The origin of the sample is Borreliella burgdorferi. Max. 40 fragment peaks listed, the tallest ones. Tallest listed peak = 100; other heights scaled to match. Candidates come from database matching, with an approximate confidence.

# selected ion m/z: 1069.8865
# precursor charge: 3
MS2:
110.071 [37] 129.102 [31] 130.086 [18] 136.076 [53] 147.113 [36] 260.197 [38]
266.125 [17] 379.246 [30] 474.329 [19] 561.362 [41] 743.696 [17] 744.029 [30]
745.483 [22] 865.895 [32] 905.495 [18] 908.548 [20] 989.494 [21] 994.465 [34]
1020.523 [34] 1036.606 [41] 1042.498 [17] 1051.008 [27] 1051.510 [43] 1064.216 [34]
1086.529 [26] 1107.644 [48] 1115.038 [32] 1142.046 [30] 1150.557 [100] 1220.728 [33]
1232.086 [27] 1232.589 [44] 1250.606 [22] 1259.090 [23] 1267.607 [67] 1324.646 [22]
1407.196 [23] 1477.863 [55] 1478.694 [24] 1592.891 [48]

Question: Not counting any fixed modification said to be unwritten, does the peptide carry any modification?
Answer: Yes: deamidation on N15.

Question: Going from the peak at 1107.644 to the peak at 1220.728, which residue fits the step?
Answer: The residue matching the gap of 113.084 is leucine or isoleucine (L/I), residue mass 113.084.

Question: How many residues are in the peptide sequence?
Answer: Number of residues: 30.

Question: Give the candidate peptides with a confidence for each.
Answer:
1. KIHQNNGLDTENNHN[Deamidated]GSLLAGAYAISTLIK, 0.95

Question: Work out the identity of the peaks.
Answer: 147.113 (y1) | 260.197 (y2) | 474.329 (y4) | 561.362 (y5) | 745.483 (y7) | 908.548 (y8) | 1036.606 (y10) | 1107.644 (y11) | 1220.728 (y12) | 1477.863 (y15) | 1592.891 (y16) | 989.494 (y28^3) | 379.246 (b3) | 905.495 (b8) | 1020.523 (b9) | 1250.606 (b11) | 1478.694 (b13) | 865.895 (b15^2) | 994.465 (b18^2) | 1051.008 (b19^2) | 1086.529 (b20^2) | 1115.038 (b21^2) | 1150.557 (b22^2) | 1232.086 (b23^2) | 1267.607 (b24^2) | 129.102 (y1-H2O) | 130.086 (y1-NH3) | 1042.498 (b19-NH3^2) | 1142.046 (b22-NH3^2) | 1259.090 (b24-NH3^2) | 1064.216 (prec-NH3^3) | 266.125 (int. HQ) | 110.071 (Imm-H) | 136.076 (Imm-Y) | 1051.510 (b19^2 13C) | 1232.589 (b23^2 13C)